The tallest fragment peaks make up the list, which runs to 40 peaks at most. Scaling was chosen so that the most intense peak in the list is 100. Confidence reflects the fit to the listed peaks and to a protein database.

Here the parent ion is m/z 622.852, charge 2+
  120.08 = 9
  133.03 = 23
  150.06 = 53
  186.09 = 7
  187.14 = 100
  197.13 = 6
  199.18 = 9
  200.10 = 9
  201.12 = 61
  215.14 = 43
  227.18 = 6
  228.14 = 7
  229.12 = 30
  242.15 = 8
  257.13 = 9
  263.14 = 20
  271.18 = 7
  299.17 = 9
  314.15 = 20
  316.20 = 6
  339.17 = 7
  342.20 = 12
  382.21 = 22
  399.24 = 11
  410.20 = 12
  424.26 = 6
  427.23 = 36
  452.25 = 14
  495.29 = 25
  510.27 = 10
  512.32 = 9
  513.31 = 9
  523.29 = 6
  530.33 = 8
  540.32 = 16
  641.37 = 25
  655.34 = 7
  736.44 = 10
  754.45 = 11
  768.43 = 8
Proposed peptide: TIIGGAQIIDLM
Certainty: 99%
Monoisotopic mass: 1243.6846 Da | Intensity explained: 70% | Source protein: Selenocysteine-specific elongation factor (EEFSEC, P57772) | Residues: 102-113 | Taxon: Homo sapiens | Observed mass: 1243.689 Da
Fragment matches: 150.06 is y1, 186.09 is GGA internal, 187.14 is a2, 197.13 is b2-H2O, 199.18 is II-CO internal, 200.10 is AQ internal, 201.12 is ID-CO internal, 215.14 is b2, 227.18 is II internal, 228.14 is IGG internal, 229.12 is ID internal, 242.15 is QI internal, 257.13 is GAQ internal, 263.14 is y2, 299.17 is IGGA internal, 314.15 is GGAQ internal, 342.20 is IID internal, 424.26 is b5-H2O, 495.29 is b6-H2O, 513.31 is b6, 641.37 is b7, 736.44 is b8-H2O, 754.45 is b8

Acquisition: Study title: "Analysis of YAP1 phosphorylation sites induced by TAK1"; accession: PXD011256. The sample was obtained from Homo sapiens. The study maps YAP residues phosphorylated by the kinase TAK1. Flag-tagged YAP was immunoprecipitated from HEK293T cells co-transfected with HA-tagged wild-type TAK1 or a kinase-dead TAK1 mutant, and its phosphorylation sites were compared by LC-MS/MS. The sample: strain: HEK293T; material: cells; genotype: Flag-YAP with HA-TAK1 overexpression; extract: anti-Flag immunoprecipitate (YAP). The digesting enzyme was trypsin. Tandem mass spectra were obtained on LTQ Orbitrap Elite by means of HCD fragmentation.